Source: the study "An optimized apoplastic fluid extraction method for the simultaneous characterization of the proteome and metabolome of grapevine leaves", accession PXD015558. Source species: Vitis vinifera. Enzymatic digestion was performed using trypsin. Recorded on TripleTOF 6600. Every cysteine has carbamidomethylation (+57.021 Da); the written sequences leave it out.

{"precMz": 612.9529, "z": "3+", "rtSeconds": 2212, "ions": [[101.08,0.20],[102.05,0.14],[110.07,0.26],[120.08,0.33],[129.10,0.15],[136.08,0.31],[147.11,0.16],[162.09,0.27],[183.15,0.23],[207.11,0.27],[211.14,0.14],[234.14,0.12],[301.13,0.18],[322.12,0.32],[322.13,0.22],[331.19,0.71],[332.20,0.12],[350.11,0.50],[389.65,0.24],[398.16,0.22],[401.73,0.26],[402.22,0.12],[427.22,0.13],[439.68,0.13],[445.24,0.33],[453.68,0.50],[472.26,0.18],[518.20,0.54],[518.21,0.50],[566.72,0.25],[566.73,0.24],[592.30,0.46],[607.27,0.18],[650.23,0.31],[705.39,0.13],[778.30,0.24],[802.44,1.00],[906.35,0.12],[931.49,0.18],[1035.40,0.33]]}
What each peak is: y7 (802.44), y3 (331.19), b6(2+) (453.68), b7(2+) (518.21), b2 (350.11), y5 (592.30), immonium F (120.08), y4 (445.24), b7 (1035.40), a2 (322.12), b4 (650.23), immonium Y (136.08), a1 (162.09), y7(2+) (401.73), immonium H (110.07), b5 (778.30), b5(2+) (389.65), b8(2+) (566.73), int. PI-CO (183.15), p-NH3(3+) (607.27), int. YH (301.13), int. PIFN (472.26), y8 (931.49), y1 (147.11), y1-H2O (129.10), int. PI (211.14), immonium E (102.05), y6 (705.39), y4-H2O (427.22), b6 (906.35), y3+i (332.20), y7(2+)+i (402.22), y2 (234.14)
Interpretation: [Delta:H(2)C(2)]-YCYHQQEPIFNPSK (high)
Modifications: an acetaldehyde adduct on the N-terminus
Calculated monoisotopic mass: 1835.8301 Da
Precursor mass error: +3.7 ppm
Explained intensity: 84%
Bond coverage: 11 of 13
Residues the ladder does not order: Y1-C2, Y3-H4